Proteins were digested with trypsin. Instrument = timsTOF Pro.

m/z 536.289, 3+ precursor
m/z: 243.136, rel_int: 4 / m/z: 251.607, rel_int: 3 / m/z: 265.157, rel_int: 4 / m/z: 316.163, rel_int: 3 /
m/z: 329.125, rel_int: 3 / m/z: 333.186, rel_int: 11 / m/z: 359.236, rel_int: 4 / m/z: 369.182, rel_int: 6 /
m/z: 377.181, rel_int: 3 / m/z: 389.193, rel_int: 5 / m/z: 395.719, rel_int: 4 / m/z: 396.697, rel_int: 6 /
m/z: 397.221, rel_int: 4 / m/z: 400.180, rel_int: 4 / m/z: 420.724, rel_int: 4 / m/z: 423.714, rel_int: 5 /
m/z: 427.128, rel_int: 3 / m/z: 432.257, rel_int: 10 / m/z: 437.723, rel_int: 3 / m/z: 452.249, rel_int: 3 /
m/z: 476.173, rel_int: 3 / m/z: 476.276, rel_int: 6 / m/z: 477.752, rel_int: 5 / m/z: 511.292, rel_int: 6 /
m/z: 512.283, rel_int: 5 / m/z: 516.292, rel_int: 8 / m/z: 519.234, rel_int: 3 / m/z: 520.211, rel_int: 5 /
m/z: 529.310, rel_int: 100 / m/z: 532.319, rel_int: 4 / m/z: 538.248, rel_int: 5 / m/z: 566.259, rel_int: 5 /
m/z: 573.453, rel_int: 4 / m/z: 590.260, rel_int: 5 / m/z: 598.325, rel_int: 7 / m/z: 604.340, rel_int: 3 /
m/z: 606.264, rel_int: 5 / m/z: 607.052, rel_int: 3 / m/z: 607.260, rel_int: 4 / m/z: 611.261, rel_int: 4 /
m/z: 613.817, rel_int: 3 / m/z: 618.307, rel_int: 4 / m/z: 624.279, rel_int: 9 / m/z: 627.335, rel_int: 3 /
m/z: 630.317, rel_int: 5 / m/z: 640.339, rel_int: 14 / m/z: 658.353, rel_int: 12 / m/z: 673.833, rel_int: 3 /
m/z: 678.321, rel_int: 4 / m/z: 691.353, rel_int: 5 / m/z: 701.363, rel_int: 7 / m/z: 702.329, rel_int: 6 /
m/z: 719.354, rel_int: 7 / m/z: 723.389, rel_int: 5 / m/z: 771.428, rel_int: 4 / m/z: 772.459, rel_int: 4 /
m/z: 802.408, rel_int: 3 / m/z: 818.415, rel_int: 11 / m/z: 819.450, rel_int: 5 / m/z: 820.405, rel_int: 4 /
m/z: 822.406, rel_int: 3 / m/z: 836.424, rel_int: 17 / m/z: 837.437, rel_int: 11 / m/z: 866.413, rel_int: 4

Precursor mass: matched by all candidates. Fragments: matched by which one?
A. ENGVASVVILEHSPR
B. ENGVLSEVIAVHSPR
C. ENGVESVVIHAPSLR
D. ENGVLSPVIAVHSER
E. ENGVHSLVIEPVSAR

E. b and y ions matched: 2 for A, 2 for B, 2 for C, 2 for D and 11 for E.

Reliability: 99%
Assignments:
  333.186 y3
  432.257 y4
  529.310 y5
  265.157 y5^2
  658.353 y6
  771.428 y7
  604.340 y11^2
  400.180 b4
  624.279 b6
  369.182 b7^2
  836.424 b8
  316.163 y3-NH3
  511.292 y5-H2O
  512.283 y5-NH3
  640.339 y6-H2O
  519.234 b5-H2O
  520.211 b5-NH3
  606.264 b6-H2O
  719.354 b7-H2O
  818.415 b8-H2O